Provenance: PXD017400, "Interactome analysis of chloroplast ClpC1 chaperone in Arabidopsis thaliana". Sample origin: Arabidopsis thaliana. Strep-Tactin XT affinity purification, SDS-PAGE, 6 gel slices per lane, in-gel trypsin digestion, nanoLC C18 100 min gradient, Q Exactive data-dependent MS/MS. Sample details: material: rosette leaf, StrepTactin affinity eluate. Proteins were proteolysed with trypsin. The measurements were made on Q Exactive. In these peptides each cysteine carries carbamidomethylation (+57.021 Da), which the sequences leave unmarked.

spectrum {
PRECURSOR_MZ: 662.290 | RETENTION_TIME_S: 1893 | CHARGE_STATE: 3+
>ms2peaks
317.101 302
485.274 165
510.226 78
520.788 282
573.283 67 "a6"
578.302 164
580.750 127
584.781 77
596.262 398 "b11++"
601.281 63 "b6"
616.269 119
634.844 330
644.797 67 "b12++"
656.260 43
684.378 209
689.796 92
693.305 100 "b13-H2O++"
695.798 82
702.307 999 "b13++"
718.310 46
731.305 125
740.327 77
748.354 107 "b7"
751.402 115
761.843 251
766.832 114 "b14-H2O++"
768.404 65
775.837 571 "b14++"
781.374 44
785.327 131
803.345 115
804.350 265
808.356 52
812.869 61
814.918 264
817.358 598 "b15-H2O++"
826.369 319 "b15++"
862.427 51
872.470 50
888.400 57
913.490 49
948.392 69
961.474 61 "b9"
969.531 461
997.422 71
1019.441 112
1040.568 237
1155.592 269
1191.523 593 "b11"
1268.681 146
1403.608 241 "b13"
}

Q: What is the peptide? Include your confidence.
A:
1. TAAYGHFGRDDPDFTWE (confidence 0.99)

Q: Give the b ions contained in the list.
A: b6, b7, b9, b11, b12, b13, b14 and b15.

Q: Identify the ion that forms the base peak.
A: The peak at m/z 702.307 is assigned to b13++, which represents the first 13 residues (TAAYGHFGRDDPD), charge 2+.

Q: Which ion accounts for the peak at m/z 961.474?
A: The ion b9 accounts for m/z 961.474: the first 9 residues (TAAYGHFGR), charge 1+.